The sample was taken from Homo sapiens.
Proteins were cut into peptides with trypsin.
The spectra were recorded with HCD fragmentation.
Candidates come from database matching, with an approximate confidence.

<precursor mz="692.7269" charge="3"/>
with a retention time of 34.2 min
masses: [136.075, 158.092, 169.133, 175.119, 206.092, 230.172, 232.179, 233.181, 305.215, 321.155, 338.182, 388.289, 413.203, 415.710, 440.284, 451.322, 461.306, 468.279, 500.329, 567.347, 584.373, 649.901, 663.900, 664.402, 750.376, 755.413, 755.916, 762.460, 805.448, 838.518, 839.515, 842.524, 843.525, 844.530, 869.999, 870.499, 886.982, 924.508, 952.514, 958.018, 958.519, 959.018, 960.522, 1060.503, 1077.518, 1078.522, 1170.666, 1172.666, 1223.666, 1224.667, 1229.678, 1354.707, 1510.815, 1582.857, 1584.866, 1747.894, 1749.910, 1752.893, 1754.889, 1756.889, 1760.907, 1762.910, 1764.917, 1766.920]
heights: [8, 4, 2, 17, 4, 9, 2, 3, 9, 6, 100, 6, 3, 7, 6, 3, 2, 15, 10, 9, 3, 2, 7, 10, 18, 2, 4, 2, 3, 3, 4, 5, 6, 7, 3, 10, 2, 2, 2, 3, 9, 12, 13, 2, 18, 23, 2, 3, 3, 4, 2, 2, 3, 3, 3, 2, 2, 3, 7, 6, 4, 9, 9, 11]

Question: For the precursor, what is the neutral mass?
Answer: Mass (neutral) 2075.159 Da, computed as (m/z − 1.00728) × 3.

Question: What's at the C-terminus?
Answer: R, that is, arginine.

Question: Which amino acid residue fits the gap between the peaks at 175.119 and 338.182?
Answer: Difference 163.063, in line with tyrosine (Y) (residue mass 163.063).

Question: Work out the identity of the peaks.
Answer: Y immonium = 136.075 | y1-NH3 = 158.092 | y1 = 175.119 | intact tag = 305.215 | y2-NH3 = 321.155 | y2 = 338.182 | int(PVTD) = 413.203 | a1 = 440.284 | b1 = 468.279 | b3^2+ = 500.329 | b2 = 567.347 | b6^2+ = 663.900 | b6^2+ M+1 = 664.402 | y6 = 750.376 | y10^2+ = 755.413 | y10^2+ M+1 = 755.916 | b10^2+ = 869.999 | y9-NH3 = 1060.503 | y9 = 1077.518 | y9 M+1 = 1078.522

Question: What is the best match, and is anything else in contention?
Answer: {"[+304.2071]-YVK[+304.2071]PTEPVTDYR": "almost certain"}

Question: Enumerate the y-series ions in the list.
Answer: y1, y2, y6, y9 and y10.

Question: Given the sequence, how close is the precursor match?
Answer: With a calculated m/z of 692.7256, the error comes to +1.9 ppm.

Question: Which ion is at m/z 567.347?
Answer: The annotation at m/z 567.347 is b2, which stands for the first 2 residues (YV), charge 1+.